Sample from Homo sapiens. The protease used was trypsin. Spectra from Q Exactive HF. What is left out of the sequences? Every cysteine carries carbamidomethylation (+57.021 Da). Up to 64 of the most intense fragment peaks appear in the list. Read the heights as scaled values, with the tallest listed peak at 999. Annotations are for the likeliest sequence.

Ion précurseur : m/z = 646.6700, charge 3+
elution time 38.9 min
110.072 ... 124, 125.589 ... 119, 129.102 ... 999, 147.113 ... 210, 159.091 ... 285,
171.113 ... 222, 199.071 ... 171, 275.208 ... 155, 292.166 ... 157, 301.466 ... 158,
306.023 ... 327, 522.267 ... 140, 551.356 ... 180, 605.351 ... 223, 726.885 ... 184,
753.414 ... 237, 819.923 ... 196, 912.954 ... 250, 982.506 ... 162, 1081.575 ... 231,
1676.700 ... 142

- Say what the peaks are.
  147.11 -> y1, 275.21 -> y2, 551.36 -> y4, 753.41 -> y6, 982.51 -> y8, 1081.58 -> y9, 605.35 -> y10²⁺, 726.89 -> y12²⁺, 819.92 -> y13²⁺, 912.95 -> y15²⁺, 171.11 -> b2, 129.10 -> y1-H2O, 292.17 -> int YK, 159.09 -> imm(W)

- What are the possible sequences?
  LGEWNEKVTQSDLYKK (confidence 99%)

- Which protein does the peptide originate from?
  Tumor protein D54 (TPD52L2, O43399), residues 113 to 128.